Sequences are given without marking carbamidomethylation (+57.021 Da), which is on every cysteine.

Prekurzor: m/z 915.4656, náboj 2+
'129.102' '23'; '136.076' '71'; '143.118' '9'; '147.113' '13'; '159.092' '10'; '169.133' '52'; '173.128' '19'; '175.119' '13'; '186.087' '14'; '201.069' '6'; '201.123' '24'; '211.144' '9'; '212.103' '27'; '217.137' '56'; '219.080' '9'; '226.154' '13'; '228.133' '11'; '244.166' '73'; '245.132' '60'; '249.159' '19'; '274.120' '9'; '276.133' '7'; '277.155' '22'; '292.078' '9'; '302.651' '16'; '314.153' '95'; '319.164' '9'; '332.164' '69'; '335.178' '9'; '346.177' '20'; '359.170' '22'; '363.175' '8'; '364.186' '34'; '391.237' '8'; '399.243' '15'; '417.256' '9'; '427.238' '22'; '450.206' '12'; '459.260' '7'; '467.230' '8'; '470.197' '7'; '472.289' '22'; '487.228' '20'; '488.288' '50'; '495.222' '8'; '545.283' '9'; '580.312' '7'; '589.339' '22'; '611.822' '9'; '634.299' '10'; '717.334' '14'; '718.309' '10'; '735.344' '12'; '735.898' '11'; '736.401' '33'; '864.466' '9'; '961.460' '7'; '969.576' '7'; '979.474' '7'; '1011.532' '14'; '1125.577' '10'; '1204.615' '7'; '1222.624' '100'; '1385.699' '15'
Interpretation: LMSLYPNFQFTPFPK
Match probability: 0.99
Not ruled out: none in contention
Modifications: none | Intensity explained: 75% | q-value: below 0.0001 | Source protein: GDP-L-fucose synthase (EmuJ_000476900, A0A068Y5G1) | Organism: Echinococcus multilocularis | Observed mass: 1828.917 Da
Fragment matches: 1222.624 (y10), 314.153 (b3-H2O), 244.166 (y2), 136.076 (immonium Y), 332.164 (b3), 245.132 (b2), 217.137 (a2), 488.288 (y4), 364.186 (SLY internal), 736.401 (y6), 212.103 (PN internal), 201.123 (SL internal), 129.102 (y1-H2O), 589.339 (y5), 359.170 (PNF internal), 427.238 (b4-H2O), 277.155 (LY internal), 487.228 (PNFQ internal), 346.177 (FTP internal), 173.128 (SL-CO internal), 249.159 (LY-CO internal), 1385.699 (y11), 1011.532 (y8), 147.113 (y1), 226.154 (y2-H2O), 735.344 (PNFQFT internal), 634.299 (PNFQF internal), 1125.577 (y9), 219.080 (MS internal), 611.822 (y10 2+), 864.466 (y7), 391.237 (y3), 1204.615 (y10-H2O), 276.133 (FQ internal), 201.069 (MS-H2O internal)

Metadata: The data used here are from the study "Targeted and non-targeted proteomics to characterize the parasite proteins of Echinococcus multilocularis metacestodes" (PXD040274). The sample was prepared from Echinococcus multilocularis. Recorded for this sample: material: metacestode vesicle tissue; method: nanoLC C18, Q Exactive, data-dependent label-free. Proteins were proteolysed with trypsin. Method used for fragmentation: HCD.